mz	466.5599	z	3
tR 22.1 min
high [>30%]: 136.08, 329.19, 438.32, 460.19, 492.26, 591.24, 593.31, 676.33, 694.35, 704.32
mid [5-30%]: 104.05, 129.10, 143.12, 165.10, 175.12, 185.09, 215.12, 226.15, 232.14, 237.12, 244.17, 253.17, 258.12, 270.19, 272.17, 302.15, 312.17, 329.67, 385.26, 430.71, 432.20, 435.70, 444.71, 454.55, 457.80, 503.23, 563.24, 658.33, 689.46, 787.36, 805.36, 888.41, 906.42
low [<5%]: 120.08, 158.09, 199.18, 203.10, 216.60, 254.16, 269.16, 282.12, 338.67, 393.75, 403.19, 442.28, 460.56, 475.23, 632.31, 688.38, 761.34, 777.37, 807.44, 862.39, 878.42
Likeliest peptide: DRGMMLTTYPGR 99%
Modifications: none | Monoisotopic mass: 1396.6591 Da | Mass error: -0.9 ppm | Matched intensity: 70% | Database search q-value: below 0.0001 | Protein match: Uncharacterized protein (Amuc_0174, B2ULX4) | Neutral mass: 1396.658 Da | Stretches of unproven order: D1-M4
Marked peaks: y1 = 175.12, y2 = 232.14, y3 = 329.19, y3++ = 165.10, y4 = 492.26, y5 = 593.31, y6 = 694.35, y7 = 807.44, b4 = 460.19, b5 = 591.24, b6 = 704.32, b7 = 805.36, b7++ = 403.19, b8 = 906.42, y1-NH3 = 158.09, y3-NH3 = 312.17, y4-NH3 = 475.23, b7-H2O = 787.36, b8-H2O = 888.41, b8-H2O++ = 444.71, a4 = 432.20, a5 = 563.24, a6 = 676.33, a7 = 777.37, a8 = 878.42, prec-H2O+++ = 460.56, int(TT-H2O) = 185.09, int(TT) = 203.10, imm. M = 104.05, imm. Y = 136.08

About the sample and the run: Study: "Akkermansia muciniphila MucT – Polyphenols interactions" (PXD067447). Sample organism: Akkermansia muciniphila ATCC BAA-835. Recorded for this sample: strain: MucT (ATCC BAA-835); material: cells; medium: basal medium; treatment: vehicle control; time: 21 h. The digest was prepared with trypsin. Measured on Orbitrap Exploris 480 (HCD).